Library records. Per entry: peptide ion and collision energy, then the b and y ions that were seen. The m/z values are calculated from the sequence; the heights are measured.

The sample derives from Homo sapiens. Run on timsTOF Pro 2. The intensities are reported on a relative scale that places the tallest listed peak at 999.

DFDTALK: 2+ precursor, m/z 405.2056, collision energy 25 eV
694.377 132 (y(6))
663.298 63 (b(6))
550.214 78 (b(5))
547.309 999 (y(5))
479.177 74 (b(4))
432.282 187 (y(4))
378.130 75 (b(3))
331.234 114 (y(3))
263.103 84 (b(2))
260.197 157 (y(2))

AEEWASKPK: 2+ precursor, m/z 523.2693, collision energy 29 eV
974.494 87 (y(8))
899.426 350 (b(8))
845.452 940 (y(7))
802.373 219 (b(7))
716.409 999 (y(6))
674.278 372 (b(6))
587.246 423 (b(5))
530.330 984 (y(5))
516.209 365 (b(4))
459.293 576 (y(4))
372.261 284 (y(3))
330.130 627 (b(3))
244.166 598 (y(2))
201.087 445 (b(2))

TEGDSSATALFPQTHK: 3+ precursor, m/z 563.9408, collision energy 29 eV
1200.637 29 (y(11))
1113.605 82 (y(10))
1042.568 322 (y(9))
941.520 170 (y(8))
933.416 129 (b(10))
870.483 167 (y(7))
820.332 158 (b(9))
794.884 138 (y(15)^2+)
757.399 337 (y(6))
749.295 208 (b(8))
730.362 275 (y(14)^2+)
701.852 255 (y(13)^2+)
648.247 114 (b(7))
644.338 208 (y(12)^2+)
610.331 999 (y(5))
600.822 205 (y(11)^2+)
557.306 220 (y(10)^2+)
521.788 170 (y(9)^2+)
513.278 258 (y(4))
471.264 173 (y(8)^2+)
435.745 158 (y(7)^2+)
403.146 275 (b(4))
385.219 246 (y(3))
379.203 287 (y(6)^2+)
305.669 278 (y(5)^2+)
284.172 79 (y(2))
231.098 249 (b(2))

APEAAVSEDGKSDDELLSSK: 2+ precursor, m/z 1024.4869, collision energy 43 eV
1178.590 674 (y(11))
870.384 125 (b(9))
626.314 262 (b(7))
547.345 999 (y(5))
539.282 787 (b(6))

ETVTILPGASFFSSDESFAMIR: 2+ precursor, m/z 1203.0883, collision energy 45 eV
1523.683 89 (y(13))
1289.583 259 (y(11))
1055.483 392 (y(9))
882.493 856 (b(9))
853.424 339 (y(7))
811.456 214 (b(8))
724.381 410 (y(6))
657.382 553 (b(6))
637.349 446 (y(5))
544.298 999 (b(5))
431.214 277 (b(4))

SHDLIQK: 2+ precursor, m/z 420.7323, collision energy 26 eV
694.352 312 (b(6))
616.366 763 (y(5))
566.293 384 (b(5))
501.340 256 (y(4))
453.209 999 (b(4))
388.255 251 (y(3))
340.125 384 (b(3))
225.098 492 (b(2))

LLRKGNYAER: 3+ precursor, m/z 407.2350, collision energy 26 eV
916.536 65 (b(8))
837.421 130 (y(7))
709.326 119 (y(6))
682.436 152 (b(6))
652.305 59 (y(5))
568.393 150 (b(5))
553.807 999 (y(9)^2+)
538.262 509 (y(4))
523.293 85 (b(9)^2+)
511.371 95 (b(4))
497.265 145 (y(8)^2+)
419.214 154 (y(7)^2+)
383.277 93 (b(3))
375.199 655 (y(3))
341.722 147 (b(6)^2+)
304.162 210 (y(2))

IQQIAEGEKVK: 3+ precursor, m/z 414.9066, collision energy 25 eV
1001.563 237 (y(9))
873.504 312 (y(8))
869.436 269 (b(8))
760.420 643 (y(7))
689.383 874 (y(6))
565.314 718 (y(10)^2+)
560.340 999 (y(5))
554.330 219 (b(5))
548.803 749 (b(10)^2+)
503.319 431 (y(4))
501.285 587 (y(9)^2+)
483.293 468 (b(4))
437.256 169 (y(8)^2+)
380.714 549 (y(7)^2+)
374.276 362 (y(3))
370.208 487 (b(3))
246.181 387 (y(2))
242.150 368 (b(2))

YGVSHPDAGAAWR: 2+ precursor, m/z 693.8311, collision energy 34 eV
1223.592 395 (y(12))
1067.502 571 (y(10))
980.470 494 (y(9))
843.411 999 (y(8))
756.331 406 (b(7))
631.331 801 (y(6))
544.251 604 (b(5))

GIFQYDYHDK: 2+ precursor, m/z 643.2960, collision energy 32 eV
1139.479 329 (b(9))
1115.479 708 (y(8))
1024.452 999 (b(8))
968.411 266 (y(7))
840.352 898 (y(6))
677.289 607 (y(5))
609.303 898 (b(5))
562.262 455 (y(4))
399.199 569 (y(3))